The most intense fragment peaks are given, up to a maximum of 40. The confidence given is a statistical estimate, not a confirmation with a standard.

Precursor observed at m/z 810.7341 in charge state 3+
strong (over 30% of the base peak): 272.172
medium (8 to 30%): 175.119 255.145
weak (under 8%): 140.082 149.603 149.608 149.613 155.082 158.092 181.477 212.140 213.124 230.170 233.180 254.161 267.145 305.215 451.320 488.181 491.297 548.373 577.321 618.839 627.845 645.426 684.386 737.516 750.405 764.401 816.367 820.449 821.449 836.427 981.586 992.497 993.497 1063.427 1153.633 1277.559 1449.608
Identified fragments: 155.082 is internal GP, 158.092 is y1-NH3, 175.119 is y1, 254.161 is y2-H2O, 255.145 is y2-NH3, 272.172 is y2, 305.215 is whole tag, 488.181 is internal PGMSD, 491.297 is b3^2, 577.321 is b5^2, 618.839 is b6-H2O^2, 627.845 is b6^2, 684.386 is b7^2, 737.516 is b1, 764.401 is b8^2, 816.367 is y8, 836.427 is b10^2, 981.586 is b3, 1063.427 is y10, 1153.633 is b5, 1277.559 is y12, 1449.608 is y14
Sequence: [+304.2071]-K[+304.2071]EDGDTIC[+57.0215]SGPGMSDPR, probability 99%
Formula: C87[13C]14H166N24[15N]4O36S2; Theoretical neutral mass: 2429.1812 Da; Matched intensity: 84%; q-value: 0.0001; Protein: CLIP-associating protein 2 (Clasp2, Q8BRT1); Position in protein: 961-977; Observed mass: 2429.180 Da

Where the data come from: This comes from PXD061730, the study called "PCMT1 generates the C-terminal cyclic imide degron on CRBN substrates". Organisms in this study: Homo sapiens and Mus musculus. The sample: run type: fraction series; material: hippocampus; tmt channels: wild type and Crbn knockout mice (4 each); fraction: 14. The proteins had been digested by trypsin. Acquisition: HCD on Orbitrap Eclipse.